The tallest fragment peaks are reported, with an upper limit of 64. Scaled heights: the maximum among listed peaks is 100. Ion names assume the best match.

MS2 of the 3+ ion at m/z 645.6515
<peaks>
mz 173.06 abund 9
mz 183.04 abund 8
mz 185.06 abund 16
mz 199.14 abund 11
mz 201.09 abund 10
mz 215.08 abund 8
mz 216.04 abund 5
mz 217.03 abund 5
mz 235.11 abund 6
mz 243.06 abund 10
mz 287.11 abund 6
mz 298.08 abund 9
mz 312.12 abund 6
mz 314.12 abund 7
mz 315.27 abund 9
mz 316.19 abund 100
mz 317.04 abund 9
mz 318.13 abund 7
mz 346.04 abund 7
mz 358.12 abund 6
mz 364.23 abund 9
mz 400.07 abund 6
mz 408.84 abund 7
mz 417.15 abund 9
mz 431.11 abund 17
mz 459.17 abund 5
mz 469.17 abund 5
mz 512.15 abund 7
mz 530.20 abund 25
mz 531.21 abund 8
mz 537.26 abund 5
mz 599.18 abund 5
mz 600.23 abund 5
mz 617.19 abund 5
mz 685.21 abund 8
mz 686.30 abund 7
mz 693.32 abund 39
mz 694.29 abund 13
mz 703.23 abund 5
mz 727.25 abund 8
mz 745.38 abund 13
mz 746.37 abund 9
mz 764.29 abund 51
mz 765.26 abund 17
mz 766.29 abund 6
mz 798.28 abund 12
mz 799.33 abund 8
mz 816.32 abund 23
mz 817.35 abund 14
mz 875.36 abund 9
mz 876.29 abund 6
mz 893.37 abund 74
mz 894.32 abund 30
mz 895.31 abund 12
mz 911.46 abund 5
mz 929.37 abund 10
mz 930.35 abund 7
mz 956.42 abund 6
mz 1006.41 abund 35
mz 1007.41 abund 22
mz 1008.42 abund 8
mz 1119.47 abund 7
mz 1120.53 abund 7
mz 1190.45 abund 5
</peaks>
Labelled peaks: 173.06: a2, 183.04: b2-H2O, 185.06: y1, 201.09: b2, 298.08: y2-H2O, 312.12: b3-H2O, 316.19: y2, 408.84: b8 2+, 431.11: y3, 459.17: b4, 530.20: y4 or b5, 599.18: b6-H2O, 617.19: b6, 693.32: y5, 694.29: y5 M+1, 727.25: b7-H2O, 745.38: b7, 764.29: y6, 765.26: y6 M+1, 798.28: b8-H2O, 799.33: b8-H2O M+1, 816.32: b8, 817.35: b8 M+1, 875.36: y7-H2O, 893.37: y7, 894.32: y7 M+1, 929.37: b9, 930.35: b9 M+1, 1006.41: y8, 1007.41: y8 M+1, 1119.47: y9, 1190.45: y10
ID: LSEEASQALIEAYVDMR[Label:13C(6)15N(4)]
Confidence: 0.99
Competing matches: none found
Calculated mass: 1933.9331 Da; Source protein: DNA replication licensing factor MCM4 (MCM4, P33991); Neutral mass: 1933.933 Da

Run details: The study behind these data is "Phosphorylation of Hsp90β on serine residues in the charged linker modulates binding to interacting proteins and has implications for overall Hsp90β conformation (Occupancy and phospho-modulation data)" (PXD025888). The analysed material came from Homo sapiens. The mass spectrometer was Orbitrap Fusion. Fragment tolerance: 0.5 m/z.